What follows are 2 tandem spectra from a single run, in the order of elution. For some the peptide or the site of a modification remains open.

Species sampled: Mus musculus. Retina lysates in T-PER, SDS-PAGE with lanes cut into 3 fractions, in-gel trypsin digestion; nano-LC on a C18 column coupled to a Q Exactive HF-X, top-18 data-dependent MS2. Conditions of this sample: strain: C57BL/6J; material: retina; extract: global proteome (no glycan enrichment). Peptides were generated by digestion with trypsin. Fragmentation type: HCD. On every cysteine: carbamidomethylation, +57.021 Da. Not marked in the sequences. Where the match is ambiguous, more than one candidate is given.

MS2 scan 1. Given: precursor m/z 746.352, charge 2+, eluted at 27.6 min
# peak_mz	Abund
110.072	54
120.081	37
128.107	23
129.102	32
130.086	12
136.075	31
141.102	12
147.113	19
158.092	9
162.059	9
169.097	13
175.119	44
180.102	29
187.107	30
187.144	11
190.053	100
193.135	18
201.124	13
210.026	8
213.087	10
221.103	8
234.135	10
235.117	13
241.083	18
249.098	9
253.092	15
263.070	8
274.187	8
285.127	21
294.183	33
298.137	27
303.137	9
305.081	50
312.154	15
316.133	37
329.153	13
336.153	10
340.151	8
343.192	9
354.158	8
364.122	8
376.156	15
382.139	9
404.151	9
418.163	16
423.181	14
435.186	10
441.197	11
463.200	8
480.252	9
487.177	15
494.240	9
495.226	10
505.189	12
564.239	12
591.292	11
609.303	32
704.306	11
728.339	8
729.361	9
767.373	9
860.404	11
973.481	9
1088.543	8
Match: unknown
Measured neutral mass: 1490.689 Da

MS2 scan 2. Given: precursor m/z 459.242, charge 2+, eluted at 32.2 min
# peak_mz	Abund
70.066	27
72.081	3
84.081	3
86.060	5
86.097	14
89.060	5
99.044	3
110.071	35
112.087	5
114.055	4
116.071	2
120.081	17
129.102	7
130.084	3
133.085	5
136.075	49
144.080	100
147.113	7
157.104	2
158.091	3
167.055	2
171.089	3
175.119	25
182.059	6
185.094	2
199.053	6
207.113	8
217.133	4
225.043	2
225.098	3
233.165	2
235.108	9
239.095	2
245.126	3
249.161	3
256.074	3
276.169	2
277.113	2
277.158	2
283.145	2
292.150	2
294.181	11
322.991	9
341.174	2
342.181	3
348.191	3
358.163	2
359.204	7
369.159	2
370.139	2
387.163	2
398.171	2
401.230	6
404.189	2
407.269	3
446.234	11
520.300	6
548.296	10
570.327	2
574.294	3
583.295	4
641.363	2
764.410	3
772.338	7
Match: [Acetyl]-AYAYLFK - 0.95
Intensity explained: 27%
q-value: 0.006
Measured neutral mass: 916.469 Da
Stretches of unproven order: none
Ion assignments: 84.081 [imm. K-NH3]; 86.060 [a1]; 86.097 [imm. L/I]; 114.055 [b1]; 120.081 [imm. F]; 129.102 [y1-H2O]; 130.084 [y1-NH3]; 136.075 [imm. Y]; 147.113 [y1]; 276.169 [y2-H2O]; 277.158 [y2-NH3]; 294.181 [y2]; 348.191 [int(AYL)]; 398.171 [int(YAY)]; 407.269 [y3]; 570.327 [y4]; 641.363 [y5]
Probably mixed in: RPFFPFHSPSR [z=3] - 175.119 [y1]; 359.204 [y3]; 401.230 [b3]; 446.234 [y4]; 548.296 [b4]; 583.295 [y5]